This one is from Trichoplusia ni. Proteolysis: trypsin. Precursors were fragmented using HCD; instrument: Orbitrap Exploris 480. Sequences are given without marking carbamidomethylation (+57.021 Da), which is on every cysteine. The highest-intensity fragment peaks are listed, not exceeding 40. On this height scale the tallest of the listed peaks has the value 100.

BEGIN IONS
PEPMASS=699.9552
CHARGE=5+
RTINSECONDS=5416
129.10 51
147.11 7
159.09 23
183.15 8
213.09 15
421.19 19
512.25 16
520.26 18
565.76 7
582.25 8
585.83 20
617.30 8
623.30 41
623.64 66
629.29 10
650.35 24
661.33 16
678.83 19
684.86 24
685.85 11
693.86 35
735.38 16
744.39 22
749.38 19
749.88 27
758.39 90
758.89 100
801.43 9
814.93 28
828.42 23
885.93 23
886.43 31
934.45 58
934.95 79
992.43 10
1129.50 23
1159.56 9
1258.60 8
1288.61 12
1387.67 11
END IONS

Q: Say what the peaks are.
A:
b13++ M+1 758.89
b13++ 758.39
y15++ M+1 934.95
y15+++ M+1 623.64
y15++ 934.45
y1-H2O+ 129.10
y15+++ 623.30
b12++ 693.86
y14++ M+1 886.43
b14++ 814.93
b13-H2O++ M+1 749.88
b11++ 650.35
b12-H2O++ 684.86
y14++ 885.93
immonium W 159.09
y13++ 828.42
y9+ 1129.50
b10++ 585.83
y3+ 421.19
b13-H2O++ 749.38
y11++ 678.83
y4+ 520.26
int. LPDW 512.25
y12++ 735.38
int. PD 213.09
y10++ 629.29
y8+ 992.43
y1+ 147.11

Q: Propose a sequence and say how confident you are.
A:
* KVETQSRLIDESELPDWLVKHEDEVVCNK 0.99